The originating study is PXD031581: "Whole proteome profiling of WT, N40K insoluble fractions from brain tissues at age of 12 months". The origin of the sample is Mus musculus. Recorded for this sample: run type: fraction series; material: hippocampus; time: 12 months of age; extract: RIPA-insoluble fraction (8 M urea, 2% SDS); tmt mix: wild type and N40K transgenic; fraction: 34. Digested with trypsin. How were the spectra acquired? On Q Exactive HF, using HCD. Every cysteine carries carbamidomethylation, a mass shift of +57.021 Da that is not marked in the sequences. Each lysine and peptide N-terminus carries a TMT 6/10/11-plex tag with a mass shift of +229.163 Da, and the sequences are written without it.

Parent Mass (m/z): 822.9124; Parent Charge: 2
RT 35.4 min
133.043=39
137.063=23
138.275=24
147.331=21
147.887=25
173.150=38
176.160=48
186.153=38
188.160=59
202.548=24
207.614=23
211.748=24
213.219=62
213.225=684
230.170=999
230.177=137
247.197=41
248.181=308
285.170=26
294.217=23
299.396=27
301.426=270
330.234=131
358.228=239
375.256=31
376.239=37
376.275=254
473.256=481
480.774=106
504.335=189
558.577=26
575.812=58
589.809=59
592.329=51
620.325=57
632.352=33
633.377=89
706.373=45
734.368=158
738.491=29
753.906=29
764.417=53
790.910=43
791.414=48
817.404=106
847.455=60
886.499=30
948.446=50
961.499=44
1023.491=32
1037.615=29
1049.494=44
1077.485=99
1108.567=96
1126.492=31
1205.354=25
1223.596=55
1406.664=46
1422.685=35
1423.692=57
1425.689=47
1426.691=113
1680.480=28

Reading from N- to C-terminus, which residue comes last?
Lysine, written K.

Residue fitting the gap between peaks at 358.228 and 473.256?
Between the peaks lies a gap of 115.028, matching aspartate (D), for which the residue mass is 115.027.

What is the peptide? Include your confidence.
QDFNM[+15.9949]MEQK
How sure: probable, 95%

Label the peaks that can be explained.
[(376.275, "y_1"), (504.335, "y_2"), (633.377, "y_3"), (764.417, "y_4"), (358.228, "b_1"), (473.256, "b_2"), (620.325, "b_3"), (734.368, "b_4"), (847.455, "y_5-CH4SO"), (961.499, "y_6-CH4SO"), (1108.567, "y_7-CH4SO"), (1223.596, "y_8-CH4SO"), (817.404, "b_5-CH4SO"), (948.446, "b_6-CH4SO"), (1077.485, "b_7-CH4SO"), (330.234, "a_1"), (592.329, "a_3"), (706.373, "a_4"), (790.910, "p-CH4SO++"), (230.170, "intact tag"), (791.414, "p-CH4SO++ isotope")]

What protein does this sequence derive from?
Alpha-adducin (Add1, Q9QYC0), residues 47 to 55.

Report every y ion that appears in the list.
y1, y2, y3 and y4.

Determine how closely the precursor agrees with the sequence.
Calculated m/z 822.9099 implies an error of +3.0 ppm.

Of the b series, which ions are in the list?
b1, b2, b3 and b4.